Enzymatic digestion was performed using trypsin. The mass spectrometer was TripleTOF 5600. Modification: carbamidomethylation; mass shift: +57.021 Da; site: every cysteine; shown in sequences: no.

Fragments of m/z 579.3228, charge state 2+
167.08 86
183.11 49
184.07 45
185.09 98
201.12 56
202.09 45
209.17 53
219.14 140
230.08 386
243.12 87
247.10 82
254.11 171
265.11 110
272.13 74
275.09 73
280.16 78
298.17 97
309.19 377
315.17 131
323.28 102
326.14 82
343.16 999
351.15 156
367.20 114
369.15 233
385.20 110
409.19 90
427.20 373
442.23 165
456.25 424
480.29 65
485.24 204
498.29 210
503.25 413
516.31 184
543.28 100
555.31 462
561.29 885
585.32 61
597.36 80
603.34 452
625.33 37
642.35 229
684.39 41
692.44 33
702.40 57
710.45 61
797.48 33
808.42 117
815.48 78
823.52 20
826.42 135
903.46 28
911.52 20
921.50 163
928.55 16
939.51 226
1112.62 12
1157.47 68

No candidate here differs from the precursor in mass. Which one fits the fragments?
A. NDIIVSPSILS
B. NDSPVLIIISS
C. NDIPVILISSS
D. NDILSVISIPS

Answer: A
Totals of matched b and y ions: 12 for A, 1 for B, 3 for C and 8 for D.

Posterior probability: 99%
Ions assigned:
y(2)+ 219.14
y(5)+ 516.31
y(6)+ 603.34
y(7)+ 702.40
y(8)+ 815.48
b(2)+ 230.08
b(3)+ 343.16
b(4)+ 456.25
b(5)+ 555.31
b(6)+ 642.35
b(8)+ 826.42
b(9)+ 939.51
y(2)-H2O+ 201.12
y(5)-H2O+ 498.29
y(6)-H2O+ 585.32
y(7)-H2O+ 684.39
y(8)-H2O+ 797.48
b(3)-NH3+ 326.14
b(6)-NH3+ 625.33
b(8)-H2O+ 808.42
b(9)-H2O+ 921.50
a(3)+ 315.17
a(9)+ 911.52
internal SP-H2O 167.08
internal SP 185.09
internal PSI 298.17